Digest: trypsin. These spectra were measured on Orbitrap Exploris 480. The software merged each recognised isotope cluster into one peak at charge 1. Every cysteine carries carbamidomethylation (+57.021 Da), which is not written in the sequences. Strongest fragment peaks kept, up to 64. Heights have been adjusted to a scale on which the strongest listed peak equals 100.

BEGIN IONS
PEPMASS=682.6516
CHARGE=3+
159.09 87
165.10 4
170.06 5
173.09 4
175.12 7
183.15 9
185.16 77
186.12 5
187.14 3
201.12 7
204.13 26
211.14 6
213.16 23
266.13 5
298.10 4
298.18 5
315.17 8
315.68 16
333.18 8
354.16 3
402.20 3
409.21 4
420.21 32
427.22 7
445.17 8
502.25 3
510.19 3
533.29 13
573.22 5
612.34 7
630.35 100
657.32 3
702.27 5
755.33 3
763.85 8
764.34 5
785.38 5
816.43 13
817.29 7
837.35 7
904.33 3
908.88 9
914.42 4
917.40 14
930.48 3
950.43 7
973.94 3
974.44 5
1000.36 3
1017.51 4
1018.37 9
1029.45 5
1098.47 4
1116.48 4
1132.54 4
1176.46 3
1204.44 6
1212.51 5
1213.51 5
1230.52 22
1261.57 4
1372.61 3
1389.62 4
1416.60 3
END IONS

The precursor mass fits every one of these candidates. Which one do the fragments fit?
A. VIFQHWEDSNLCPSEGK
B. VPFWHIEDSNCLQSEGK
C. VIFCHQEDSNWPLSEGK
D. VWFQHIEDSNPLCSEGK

C. b and y ions matched in the spectrum: 7 for A, 5 for B, 24 for C and 5 for D.

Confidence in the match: 99%
Fragment assignments: y2 (204.13); y3 (333.18); y4 (420.21); y5 (533.29); y6 (630.35); y6(2+) (315.68); y7 (816.43); y8 (930.48); y9 (1017.51); y10 (1132.54); y11 (1261.57); y12 (1389.62); y13(2+) (763.85); y15(2+) (917.40); y16(2+) (973.94); b2 (213.16); b5 (657.32); b6 (785.38); b7 (914.42); b8 (1029.45); b9 (1116.48); b10 (1230.52); b11 (1416.60); b16(2+) (950.43); y2-H2O (186.12); y3-H2O (315.17); y4-H2O (402.20); y6-H2O (612.34); y12-NH3 (1372.61); y13-NH3(2+) (755.33); y15-NH3(2+) (908.88); b4-H2O (502.25); b9-H2O (1098.47); b10-H2O (1212.51); a2 (185.16); int(PL-CO) (183.15); int(LS) (201.12); int(PL) (211.14); int(HQ) (266.13); int(CH) (298.10); int(PLS) (298.18); int(PLSE) (427.22); int(FCH) (445.17); int(HQED) (510.19); int(FCHQ) (573.22); immonium W (159.09); y16(2+) M+1 (974.44); b10-H2O M+1 (1213.51)